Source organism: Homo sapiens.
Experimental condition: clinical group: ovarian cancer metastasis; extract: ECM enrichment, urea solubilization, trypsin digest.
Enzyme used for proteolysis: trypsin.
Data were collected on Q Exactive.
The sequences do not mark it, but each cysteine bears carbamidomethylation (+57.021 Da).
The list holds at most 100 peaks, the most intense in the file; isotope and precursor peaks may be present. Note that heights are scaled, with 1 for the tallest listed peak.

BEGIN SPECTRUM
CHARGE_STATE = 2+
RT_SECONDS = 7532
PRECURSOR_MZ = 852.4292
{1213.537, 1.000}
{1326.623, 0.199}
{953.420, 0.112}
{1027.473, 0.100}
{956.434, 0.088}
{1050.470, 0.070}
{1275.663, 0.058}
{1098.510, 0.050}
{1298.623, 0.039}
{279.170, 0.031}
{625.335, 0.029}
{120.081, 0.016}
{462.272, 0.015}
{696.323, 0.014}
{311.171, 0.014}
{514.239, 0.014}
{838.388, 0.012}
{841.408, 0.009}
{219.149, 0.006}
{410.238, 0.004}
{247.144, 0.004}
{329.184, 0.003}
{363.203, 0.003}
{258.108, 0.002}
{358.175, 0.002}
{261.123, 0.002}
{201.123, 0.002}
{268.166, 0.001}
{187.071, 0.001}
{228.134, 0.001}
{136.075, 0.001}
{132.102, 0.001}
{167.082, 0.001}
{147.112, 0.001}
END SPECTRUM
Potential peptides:
#1 YPPPAVESDAADIVFL (prob. 90%)
Mods: none
Precursor error: -0.9 ppm
Explained intensity: 84%
Backbone bonds with an ion: 11 of 15
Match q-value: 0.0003
Protein: Collagen alpha-3(VI) chain (COL6A3, P12111)
Organism: Homo sapiens
Neutral mass: 1702.844 Da
Residues whose order the peaks leave open: Y1-P2, P4-V6, E7-S8
Labelled peaks:
| m/z | ion |
|---|---|
| 120.081 | immonium F |
| 132.102 | y1+ |
| 136.075 | immonium Y |
| 187.071 | int(DA) |
| 219.149 | int(VF-CO) |
| 247.144 | int(VF) |
| 258.108 | int(DAA) |
| 261.123 | b2+ |
| 268.166 | int(PAV) |
| 279.170 | y2+ |
| 358.175 | b3+ |
| 363.203 | int(PPPA) |
| 462.272 | int(PPPAV) |
| 625.335 | b6+ |
| 841.408 | b8+ |
| 956.434 | b9+ |
| 1027.473 | b10+ |
| 1098.510 | b11+ |
| 1213.537 | b12+ |
| 1298.623 | a13+ |
| 1326.623 | b13+ |